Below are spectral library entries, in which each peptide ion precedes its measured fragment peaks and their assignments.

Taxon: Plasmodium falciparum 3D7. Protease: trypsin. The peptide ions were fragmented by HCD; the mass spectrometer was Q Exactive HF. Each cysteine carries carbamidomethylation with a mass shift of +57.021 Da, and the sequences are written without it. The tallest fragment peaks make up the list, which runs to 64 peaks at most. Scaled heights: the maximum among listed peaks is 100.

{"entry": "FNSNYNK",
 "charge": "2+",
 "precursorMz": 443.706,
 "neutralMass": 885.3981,
 "mz_values": [70.066,72.082,74.061,81.019,84.045,84.081,85.029,86.097,87.056,88.040,97.029,102.055,103.055,109.029,110.072,112.088,115.087,120.081,127.040,129.103,130.086,136.076,143.014,147.113,173.043,175.087,175.119,192.102,200.036,202.083,209.092,215.140,217.098,218.151,219.999,220.026,226.119,228.066,230.113,234.124,243.146,244.129,245.093,250.119,252.135,261.156,262.119,264.986,265.995,278.114,299.099,316.124,354.181,365.145,401.146,424.219,479.192,538.261,625.294,705.277,722.310,723.305,739.337],
 "intensity_values": [6,3,1,1,2,11,1,7,4,2,2,2,2,2,4,1,1,100,2,17,5,9,1,6,1,2,4,16,3,11,2,1,10,1,12,2,4,1,2,2,1,3,5,2,9,9,3,2,3,3,2,2,2,2,1,4,1,2,6,1,3,1,5],
 "ion": ["","","","","","Imm-K-NH3","","","Imm-N","","","","","","","","","Imm-F","","y1-H2O","y1-NH3","Imm-Y","","y1","","","","","","int. NS","","","","","","","","","","a2","y2-H2O","y2-NH3","b2-NH3","int. NY-CO","","y2","b2","","","int. NY","","int. NSN","","int. SNY","","y3","int. NSNY","y4","y5","","y6-NH3","","y6"]}
Posterior probability: 0.99

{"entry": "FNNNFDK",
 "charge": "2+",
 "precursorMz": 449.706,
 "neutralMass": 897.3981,
 "mz_values": [69.071,70.066,72.081,74.061,84.045,84.081,85.029,86.097,87.056,88.040,101.071,102.055,103.055,104.053,107.050,110.071,115.087,116.071,120.081,129.103,130.086,136.076,141.102,143.118,147.113,157.134,159.077,165.102,169.097,169.134,173.129,175.120,187.107,201.123,204.135,212.066,217.098,220.049,220.070,226.119,229.093,234.123,235.144,244.128,245.092,262.114,262.143,263.141,276.153,302.583,326.109,343.135,347.071,363.025,367.810,376.156,409.208,441.190,523.252,620.268,637.292,717.281,734.309,751.337],
 "intensity_values": [1,16,13,4,4,22,1,22,4,4,2,4,1,2,2,6,2,4,100,21,9,11,2,5,13,1,1,2,1,3,4,5,6,2,2,2,7,2,24,2,7,3,4,2,3,3,6,6,2,1,2,2,1,2,1,2,4,2,3,2,3,2,5,5],
 "ion": ["","","","","","Imm-K-NH3","","","Imm-N","Imm-D","","","","","","","","","Imm-F","y1-H2O","y1-NH3","","","","y1","","","","","","","","","","","","","","","","","a2","","y2-H2O","b2-NH3","b2","y2","","","","","int. NNN","","","","b3","y3","parent-NH3++","y4","y5-NH3","y5","","y6-NH3","y6"]}
Posterior probability: 0.99

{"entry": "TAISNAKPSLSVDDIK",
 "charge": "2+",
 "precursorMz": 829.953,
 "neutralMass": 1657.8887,
 "mz_values": [115.039,120.081,127.039,129.102,130.086,133.061,136.075,143.034,145.097,147.112,155.034,161.044,173.044,173.092,187.143,200.139,201.039,201.123,202.082,213.091,215.138,219.050,235.108,241.154,252.133,255.050,260.197,270.145,273.117,284.160,286.176,302.171,306.142,310.175,315.167,339.165,375.222,381.211,386.204,431.229,490.249,497.081,502.263,515.282,520.275,528.282,540.281,541.262,558.286,566.300,615.312,617.115,619.104,676.348,687.366,706.248,714.329,955.506,973.519,1101.623,1114.536,1172.629,1373.712,1399.711],
 "intensity_values": [16,12,27,62,25,10,22,12,18,44,9,16,44,40,12,13,38,11,11,46,21,14,11,9,25,19,36,18,9,10,14,9,9,24,10,10,13,18,10,9,13,10,17,14,8,9,11,11,16,27,17,10,14,12,11,12,25,10,100,21,12,11,14,21],
 "ion": ["","","","y1-H2O","y1-NH3","","","","a2","y1","","","","b2","","","","","","","","","","","","","y2","","int. SNA","","b3","","","","int. ISN","","y3","","int. AISN","","y4","","","","","","b6-H2O","b6-NH3","b6","","","","","y6","y13++","","","y9-H2O","y9","y10","","","y13","b14"]}
Posterior probability: 0.99